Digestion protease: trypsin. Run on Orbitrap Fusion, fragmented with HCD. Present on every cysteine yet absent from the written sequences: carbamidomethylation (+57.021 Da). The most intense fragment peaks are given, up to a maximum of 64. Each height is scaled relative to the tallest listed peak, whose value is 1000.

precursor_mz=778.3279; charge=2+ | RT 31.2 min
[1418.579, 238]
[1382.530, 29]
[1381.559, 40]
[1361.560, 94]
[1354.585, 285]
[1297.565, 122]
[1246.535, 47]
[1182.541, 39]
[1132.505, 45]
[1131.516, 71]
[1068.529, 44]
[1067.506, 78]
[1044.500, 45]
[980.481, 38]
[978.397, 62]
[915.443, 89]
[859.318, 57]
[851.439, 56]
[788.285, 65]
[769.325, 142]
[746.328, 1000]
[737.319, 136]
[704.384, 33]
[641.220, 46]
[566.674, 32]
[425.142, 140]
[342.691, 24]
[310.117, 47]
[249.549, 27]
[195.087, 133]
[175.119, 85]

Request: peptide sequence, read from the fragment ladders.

A neutral mass of 1554.641 Da follows from the precursor at m/z 778.3279 with charge 2+.

The y ions, taken from the C-terminus, build up from water plus a proton (19.018):
y1 175.119: +156.101 = R
y? 915.443: +740.324 = unidentified residues
y? 1044.500: +129.057 = E
y? 1131.516: +87.016 = S
y? 1246.535: +115.019 = D
y? 1361.560: +115.025 = D
y? 1418.579: +57.019 = G
The whole peptide (MH+) lies 137.07 above the last y ion, matching H

Series: b; read from: N-terminus; start: a proton (1.007):
b2 195.087: +194.080 = a mass that would fit G + H
b3 310.117: +115.030 = D
b4 425.142: +115.025 = D
b6 641.220: +216.078 = a mass that would fit D + T, or E + S
b7 788.285: +147.065 = F
b8 859.318: +71.033 = A

From b 859.318, y 175.119 and the neutral mass: 522.22 = unidentified residues

These steps get as far as HGDDSEFA[522.22 Da]R, leaving the gaps open.

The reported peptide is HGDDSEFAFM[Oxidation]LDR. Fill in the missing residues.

522.22 = FM[Oxidation]LD (calculated 522.215)
Peptide mass: 1554.641 Da (calculated).

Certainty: confident
Fragment assignments: [(175.119, "y1"), (915.443, "y7"), (1044.500, "y8"), (1131.516, "y9"), (1246.535, "y10"), (1361.560, "y11"), (1418.579, "y12"), (195.087, "b2"), (310.117, "b3"), (425.142, "b4"), (641.220, "b6"), (788.285, "b7"), (859.318, "b8"), (1381.559, "b12"), (851.439, "y7-64"), (980.481, "y8-64"), (1182.541, "y10-64"), (1297.565, "y11-64"), (1354.585, "y12-64"), (746.328, "precursor-64^2"), (769.325, "precursor-18^2")]